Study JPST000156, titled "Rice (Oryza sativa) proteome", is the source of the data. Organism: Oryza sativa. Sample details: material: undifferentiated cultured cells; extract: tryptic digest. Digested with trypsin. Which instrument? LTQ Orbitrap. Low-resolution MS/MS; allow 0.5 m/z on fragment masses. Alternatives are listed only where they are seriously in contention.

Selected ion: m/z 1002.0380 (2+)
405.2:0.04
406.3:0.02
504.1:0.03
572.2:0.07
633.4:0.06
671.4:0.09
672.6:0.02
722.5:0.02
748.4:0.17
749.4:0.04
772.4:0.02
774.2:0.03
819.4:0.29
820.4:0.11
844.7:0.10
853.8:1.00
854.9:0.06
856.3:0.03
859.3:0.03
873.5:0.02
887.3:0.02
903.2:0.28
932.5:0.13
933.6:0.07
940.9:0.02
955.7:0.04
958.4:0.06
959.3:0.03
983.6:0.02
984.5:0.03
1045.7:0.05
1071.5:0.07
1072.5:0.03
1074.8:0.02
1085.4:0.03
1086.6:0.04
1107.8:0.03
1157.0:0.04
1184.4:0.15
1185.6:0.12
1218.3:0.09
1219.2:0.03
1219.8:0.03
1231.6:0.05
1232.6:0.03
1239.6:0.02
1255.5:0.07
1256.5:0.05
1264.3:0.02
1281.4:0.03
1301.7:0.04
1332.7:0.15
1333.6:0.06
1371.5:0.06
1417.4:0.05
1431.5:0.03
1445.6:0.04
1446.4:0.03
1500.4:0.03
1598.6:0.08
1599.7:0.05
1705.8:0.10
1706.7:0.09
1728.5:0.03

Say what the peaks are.
y3 405.2
y4 504.1
y5 633.4
b6 671.4
b6 isotope 672.6
y6 748.4
y6 isotope 749.4
b7 772.4
y7 819.4
y7 isotope 820.4
y15 2+ 853.8
y16 2+ 903.2
y8 932.5
y8 isotope 933.6
b9 958.4
b9 isotope 959.3
y9 1045.7
b10 1071.5
b10 isotope 1072.5
b11 1184.4
b11 isotope 1185.6
y11 1231.6
y11 isotope 1232.6
y12 1332.7
y12 isotope 1333.6
y13 1445.6
y13 isotope 1446.4
y15 1705.8
y15 isotope 1706.7

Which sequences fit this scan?
VVVPYITGELLADEVETR, probability 99%

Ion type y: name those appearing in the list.
y3, y4, y5, y6, y7, y8, y9, y11, y12, y13, y15 and y16.

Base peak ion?
The signal at m/z 853.8 corresponds to y15 2+, namely the last 15 residues (PYITGELLADEVETR), charge 2+.

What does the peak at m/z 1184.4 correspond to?
mz=1184.4; ion=b11; description=the first 11 residues (VVVPYITGELL), charge 1+

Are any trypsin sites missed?
Missed cleavages: none.